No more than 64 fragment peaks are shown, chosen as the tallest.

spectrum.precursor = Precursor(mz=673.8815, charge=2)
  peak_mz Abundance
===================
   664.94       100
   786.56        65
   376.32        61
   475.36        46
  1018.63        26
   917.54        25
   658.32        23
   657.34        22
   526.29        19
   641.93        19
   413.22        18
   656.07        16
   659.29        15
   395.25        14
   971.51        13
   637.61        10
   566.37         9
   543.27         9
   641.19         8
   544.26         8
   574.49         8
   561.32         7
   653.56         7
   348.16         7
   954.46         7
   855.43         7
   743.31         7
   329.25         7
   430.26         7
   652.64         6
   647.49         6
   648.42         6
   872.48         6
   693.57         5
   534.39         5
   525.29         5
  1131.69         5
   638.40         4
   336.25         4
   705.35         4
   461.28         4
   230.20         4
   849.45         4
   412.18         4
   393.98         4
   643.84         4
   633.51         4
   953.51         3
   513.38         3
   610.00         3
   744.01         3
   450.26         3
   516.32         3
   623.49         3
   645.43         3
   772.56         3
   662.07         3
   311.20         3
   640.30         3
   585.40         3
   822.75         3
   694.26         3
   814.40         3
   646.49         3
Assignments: 376.32 -> y(1); 475.36 -> y(2); 574.49 -> y(3); 786.56 -> y(5); 917.54 -> y(6); 1018.63 -> y(7); 1131.69 -> y(8); 566.37 -> y(8)++; 610.00 -> y(9)++; 329.25 -> b(3); 430.26 -> b(4); 561.32 -> b(5); 872.48 -> b(8); 971.51 -> b(9); 653.56 -> y(4)-H2O; 311.20 -> b(3)-H2O; 412.18 -> b(4)-H2O; 413.22 -> b(4)-NH3; 543.27 -> b(5)-H2O; 658.32 -> b(6)-H2O; 855.43 -> b(8)-NH3; 953.51 -> b(9)-H2O; 954.46 -> b(9)-NH3; 664.94 -> precursor-H2O++
Likeliest peptide: QSLTMDPVVK[+229.1629] - confident, 99%
PTMs: a TMT 6/10/11-plex tag on K10
Molecular formula: C56[13C]4H104N13[15N]O18S
Calculated monoisotopic mass: 1345.7478 Da
Error: +0.5 ppm
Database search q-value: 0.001
Source protein: Heat shock 70 kDa protein 4 (HSPA4, P34932)
Position in protein: 755-764
Species: Homo sapiens

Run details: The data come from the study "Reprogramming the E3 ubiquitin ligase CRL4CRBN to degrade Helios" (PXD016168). Sample species: Homo sapiens. The sample: run type: fraction series; strain: Jurkat; material: cells; health: T-cell acute lymphoblastic leukemia cell line; time: 4 hours; tmt channels: vehicle (DMSO) x3, ALV1 1 µM, ALV2 1 µM; fraction: 7. Proteins were digested with trypsin. MS instrument: Orbitrap Fusion Lumos | fragmentation: CID. Fragment m/z values are accurate only to about 0.5.